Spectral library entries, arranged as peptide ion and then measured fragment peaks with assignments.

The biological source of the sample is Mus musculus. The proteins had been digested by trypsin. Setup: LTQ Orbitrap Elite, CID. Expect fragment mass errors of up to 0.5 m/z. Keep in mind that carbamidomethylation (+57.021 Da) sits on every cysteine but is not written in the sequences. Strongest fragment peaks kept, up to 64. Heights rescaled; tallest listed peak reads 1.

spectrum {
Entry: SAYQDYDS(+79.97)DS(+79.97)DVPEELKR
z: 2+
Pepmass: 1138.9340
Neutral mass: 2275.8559
m/e, norm. int., annotation
545.34, 0.01, 
565.18, 0.02, 
771.39, 0.28, y6
772.40, 0.10, y6 isotope
773.36, 0.01, 
843.33, 0.02, b7
865.52, 0.01, 
870.46, 0.10, y7
871.45, 0.03, y7 isotope
872.44, 0.01, 
969.52, 0.02, 
970.96, 0.01, 
978.41, 0.01, 
985.37, 0.01, 
1011.00, 0.03, y16-H3PO4^2+
1027.37, 0.01, b9-H3PO4
1032.25, 0.04, 
1033.08, 0.01, 
1041.17, 0.24, 
1041.90, 0.11, 
1048.37, 0.01, 
1050.14, 0.03, 
1055.53, 0.02, 
1060.08, 0.03, y16^2+
1061.21, 0.02, 
1068.54, 0.01, 
1073.34, 0.01, 
1081.20, 0.10, 
1082.06, 0.04, 
1090.12, 1.00, p-H3PO4^2+
1090.91, 0.23, 
1091.69, 0.01, 
1095.38, 0.01, 
1100.02, 0.03, 
1101.02, 0.01, 
1104.43, 0.02, 
1106.09, 0.05, 
1106.97, 0.03, 
1110.84, 0.01, 
1120.52, 0.03, 
1121.49, 0.02, 
1125.35, 0.02, 
1152.45, 0.02, 
1153.39, 0.02, 
1309.43, 0.03, b11-H3PO4
1310.44, 0.04, 
1311.34, 0.03, 
1319.58, 0.01, 
1336.74, 0.01, 
1337.64, 0.01, 
1390.25, 0.01, 
1391.32, 0.01, 
1407.38, 0.01, 
1408.37, 0.07, b12-H3PO4
1409.37, 0.06, b12-H3PO4 isotope
1410.34, 0.01, 
1434.41, 0.03, y11
1435.55, 0.03, y11 isotope
1488.43, 0.01, 
1506.55, 0.01, 
1507.42, 0.02, 
}
Estimated confidence: 95%